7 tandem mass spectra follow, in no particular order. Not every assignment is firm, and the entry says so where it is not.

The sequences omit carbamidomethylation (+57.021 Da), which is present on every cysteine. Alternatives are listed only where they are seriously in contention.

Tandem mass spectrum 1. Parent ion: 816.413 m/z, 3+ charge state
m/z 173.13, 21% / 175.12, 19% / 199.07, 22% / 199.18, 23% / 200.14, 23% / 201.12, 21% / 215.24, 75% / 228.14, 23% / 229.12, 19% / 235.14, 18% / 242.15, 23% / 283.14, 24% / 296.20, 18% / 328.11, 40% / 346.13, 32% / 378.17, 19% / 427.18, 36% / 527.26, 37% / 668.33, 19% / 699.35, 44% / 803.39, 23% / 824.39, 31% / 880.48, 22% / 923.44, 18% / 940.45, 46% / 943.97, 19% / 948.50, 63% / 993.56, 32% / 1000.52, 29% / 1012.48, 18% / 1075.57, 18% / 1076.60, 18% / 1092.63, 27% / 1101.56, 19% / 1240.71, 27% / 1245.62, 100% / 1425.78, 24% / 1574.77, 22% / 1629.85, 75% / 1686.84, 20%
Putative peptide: ESEVLSLLNDVGSGIQYLHENK via the M+3 peak
Probability correct: 90%
Competing matches: none in contention
Formula: C106H170N28O38 | Calculated monoisotopic mass: 2443.2231 Da
Peak assignments: 527.26 -> y4, 803.39 -> y6, 1101.56 -> y9, 1245.62 -> y11, 1686.84 -> y15, 943.97 -> y17^2, 1000.52 -> y18^2, 346.13 -> b3, 199.07 -> b2-H2O, 328.11 -> b3-H2O, 427.18 -> b4-H2O

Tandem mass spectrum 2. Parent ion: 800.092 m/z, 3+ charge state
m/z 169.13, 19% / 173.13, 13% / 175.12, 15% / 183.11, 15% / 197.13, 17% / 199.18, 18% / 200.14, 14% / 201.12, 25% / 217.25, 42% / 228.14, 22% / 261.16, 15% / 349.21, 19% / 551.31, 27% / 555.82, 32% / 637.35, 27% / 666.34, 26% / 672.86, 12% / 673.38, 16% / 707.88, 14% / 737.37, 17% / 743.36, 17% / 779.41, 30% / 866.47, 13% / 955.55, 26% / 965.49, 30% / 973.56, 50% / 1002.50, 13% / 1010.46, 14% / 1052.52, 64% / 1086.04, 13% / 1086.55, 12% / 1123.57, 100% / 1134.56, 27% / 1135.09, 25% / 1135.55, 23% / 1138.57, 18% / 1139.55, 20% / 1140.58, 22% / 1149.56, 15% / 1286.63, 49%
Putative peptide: KPGLYTIISHYASWIDTTTTK via the M+2 peak
Probability correct: 99%
Competing matches: none in contention
Formula: C111H170N26O33 | Calculated monoisotopic mass: 2395.2424 Da
Peak assignments: 349.21 -> y3, 551.31 -> y5, 666.34 -> y6, 779.41 -> y7, 965.49 -> y8, 1052.52 -> y9, 1123.57 -> y10, 1286.63 -> y11, 1086.04 -> y19^2, 1134.56 -> y20^2, 973.56 -> b9, 555.82 -> b10^2, 637.35 -> b11^2, 672.86 -> b12^2, 955.55 -> b9-H2O, 707.88 -> b13-NH3^2, 173.13 -> internal IS-CO, 183.11 -> internal IS-H2O, 201.12 -> internal IS

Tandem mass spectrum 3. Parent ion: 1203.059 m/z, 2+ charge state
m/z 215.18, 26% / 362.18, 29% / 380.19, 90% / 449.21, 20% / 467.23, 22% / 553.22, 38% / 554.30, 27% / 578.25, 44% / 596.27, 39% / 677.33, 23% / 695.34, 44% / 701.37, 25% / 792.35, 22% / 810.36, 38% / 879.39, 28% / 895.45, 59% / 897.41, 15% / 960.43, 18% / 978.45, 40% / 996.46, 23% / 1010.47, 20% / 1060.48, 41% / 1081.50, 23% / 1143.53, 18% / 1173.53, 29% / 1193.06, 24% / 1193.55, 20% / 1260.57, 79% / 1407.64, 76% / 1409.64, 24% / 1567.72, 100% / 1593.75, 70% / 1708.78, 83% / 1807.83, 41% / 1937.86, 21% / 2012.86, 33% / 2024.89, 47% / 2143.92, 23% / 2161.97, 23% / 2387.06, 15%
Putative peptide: ELHSEVDSVFSYDGHFYMIK via the M+2 peak
Probability correct: 99%
Competing matches: none in contention
Formula: C110H155N25O34S | Calculated monoisotopic mass: 2402.0889 Da
Peak assignments: 554.30 -> y4, 701.37 -> y5, 895.45 -> y7, 1010.47 -> y8, 1173.53 -> y9, 1260.57 -> y10, 1407.64 -> y11, 1593.75 -> y13, 1708.78 -> y14, 1807.83 -> y15, 380.19 -> b3, 467.23 -> b4, 596.27 -> b5, 695.34 -> b6, 810.36 -> b7, 897.41 -> b8, 996.46 -> b9, 1143.53 -> b10, 2012.86 -> b17, 2143.92 -> b18, 960.43 -> y16-NH3^2, 362.18 -> b3-H2O, 449.21 -> b4-H2O, 578.25 -> b5-H2O, 677.33 -> b6-H2O, 792.35 -> b7-H2O, 879.39 -> b8-H2O, 978.45 -> b9-H2O, 1193.06 -> precursor-H2O^2, 1193.55 -> precursor-NH3^2

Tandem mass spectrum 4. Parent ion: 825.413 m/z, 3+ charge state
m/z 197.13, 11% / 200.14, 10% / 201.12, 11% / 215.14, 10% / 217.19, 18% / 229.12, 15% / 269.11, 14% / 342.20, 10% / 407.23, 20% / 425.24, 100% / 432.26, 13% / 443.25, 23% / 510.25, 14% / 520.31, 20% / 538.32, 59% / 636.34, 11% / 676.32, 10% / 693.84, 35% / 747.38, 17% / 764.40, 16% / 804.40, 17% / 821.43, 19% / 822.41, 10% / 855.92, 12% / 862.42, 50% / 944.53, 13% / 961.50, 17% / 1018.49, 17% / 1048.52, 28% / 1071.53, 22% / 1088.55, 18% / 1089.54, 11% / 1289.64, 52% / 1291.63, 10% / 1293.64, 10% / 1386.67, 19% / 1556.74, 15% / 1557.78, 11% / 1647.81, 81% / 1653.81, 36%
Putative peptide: QHLSGIQGPP(+15.99)GPP(+15.99)GASVSVEDVASR
Probability correct: 70%
Competing matches: none in contention
Peak assignments: 432.26 -> y4, 676.32 -> y6, 862.42 -> y8, 961.50 -> y9, 1048.52 -> y10, 1289.64 -> y13, 1386.67 -> y14, 693.84 -> y14^2, 1556.74 -> y16, 1653.81 -> y17, 855.92 -> y18^2, 636.34 -> b6, 764.40 -> b7, 821.43 -> b8, 1088.55 -> b11, 1071.53 -> b22^2, 747.38 -> b7-NH3, 804.40 -> b8-NH3, 201.12 -> internal LS, 229.12 -> internal VE

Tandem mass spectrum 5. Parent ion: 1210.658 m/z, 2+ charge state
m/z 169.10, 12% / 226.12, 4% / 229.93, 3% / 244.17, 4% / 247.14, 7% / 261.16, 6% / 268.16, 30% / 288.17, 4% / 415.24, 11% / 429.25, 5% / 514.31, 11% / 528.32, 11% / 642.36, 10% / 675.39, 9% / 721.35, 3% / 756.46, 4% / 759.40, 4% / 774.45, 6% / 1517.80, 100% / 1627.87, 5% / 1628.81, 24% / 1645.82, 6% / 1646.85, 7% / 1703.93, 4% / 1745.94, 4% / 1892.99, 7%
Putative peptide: LFPAVFVQPTSPNLFQIEFPK via the M+1 peak
Probability correct: 80%
Competing matches: LFPAVFVQ(+0.98)PTSPNLFQIEFPK 10%
Peak assignments, assuming the first: 244.17 -> y2, 1517.80 -> y13, 759.40 -> y13^2, 261.16 -> b2, 429.25 -> b4, 528.32 -> b5, 675.39 -> b6, 774.45 -> b7, 169.10 -> internal PA, 226.12 -> internal QP, 247.14 -> internal VF, 268.16 -> internal PAV, 415.24 -> internal FPAV, 514.31 -> internal PAVFV, 642.36 -> internal PAVFVQ

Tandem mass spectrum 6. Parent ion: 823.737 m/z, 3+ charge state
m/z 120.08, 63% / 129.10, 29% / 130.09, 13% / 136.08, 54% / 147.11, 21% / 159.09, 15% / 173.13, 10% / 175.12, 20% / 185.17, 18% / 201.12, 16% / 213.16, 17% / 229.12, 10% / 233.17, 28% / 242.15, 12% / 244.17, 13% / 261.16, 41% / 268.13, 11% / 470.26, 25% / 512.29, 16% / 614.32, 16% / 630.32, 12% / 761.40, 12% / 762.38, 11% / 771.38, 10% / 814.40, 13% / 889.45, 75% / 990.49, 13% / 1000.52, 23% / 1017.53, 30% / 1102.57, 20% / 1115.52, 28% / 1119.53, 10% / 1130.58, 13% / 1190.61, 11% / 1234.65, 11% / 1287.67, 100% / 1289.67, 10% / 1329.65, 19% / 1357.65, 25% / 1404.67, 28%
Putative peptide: LLGDASVSFTNNCVVGIEANTER via the M+3 peak
Probability correct: 40%
Competing matches: none in contention
Peak assignments: 175.12 -> y1, 889.45 -> y8, 470.26 -> b5, 814.40 -> y7-H2O, 120.08 -> imm. F

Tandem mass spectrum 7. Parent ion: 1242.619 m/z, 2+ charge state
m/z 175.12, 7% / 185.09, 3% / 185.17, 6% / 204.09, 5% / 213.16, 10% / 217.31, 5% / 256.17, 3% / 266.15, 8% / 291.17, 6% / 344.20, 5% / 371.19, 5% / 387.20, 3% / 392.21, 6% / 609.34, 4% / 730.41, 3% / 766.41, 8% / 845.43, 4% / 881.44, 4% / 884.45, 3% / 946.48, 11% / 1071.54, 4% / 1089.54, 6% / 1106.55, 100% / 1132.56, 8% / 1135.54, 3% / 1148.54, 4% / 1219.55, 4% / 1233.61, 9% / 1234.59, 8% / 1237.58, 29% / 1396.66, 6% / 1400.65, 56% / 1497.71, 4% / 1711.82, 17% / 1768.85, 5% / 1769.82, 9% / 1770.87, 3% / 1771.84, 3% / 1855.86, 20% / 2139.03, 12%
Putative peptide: IVMPSVSGPTIYMPGADFNLTGSK via the M+2 peak
Probability correct: 99%
Competing matches: none in contention
Formula: C111H176N26O34S2 | Calculated monoisotopic mass: 2481.2284 Da
Peak assignments: 291.17 -> y3, 392.21 -> y4, 766.41 -> y7, 881.44 -> y8, 1106.55 -> y11, 1237.58 -> y12, 1400.65 -> y13, 1711.82 -> y16, 1768.85 -> y17, 1855.86 -> y18, 2139.03 -> y21, 1135.54 -> y22^2, 213.16 -> b2, 344.20 -> b3, 1089.54 -> y11-NH3, 609.34 -> b6-H2O, 185.17 -> a2, 185.09 -> internal PS, 371.19 -> internal PSVS

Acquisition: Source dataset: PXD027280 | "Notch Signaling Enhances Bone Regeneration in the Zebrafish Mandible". The biological material was derived from Danio rerio. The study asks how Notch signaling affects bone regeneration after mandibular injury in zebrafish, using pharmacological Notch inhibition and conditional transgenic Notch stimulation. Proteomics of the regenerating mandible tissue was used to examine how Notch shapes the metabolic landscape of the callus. The digesting enzyme was trypsin. Instrument used: Q Exactive HF. Fragment m/z values are singly charged equivalents where a charge could be assigned, and as recorded otherwise.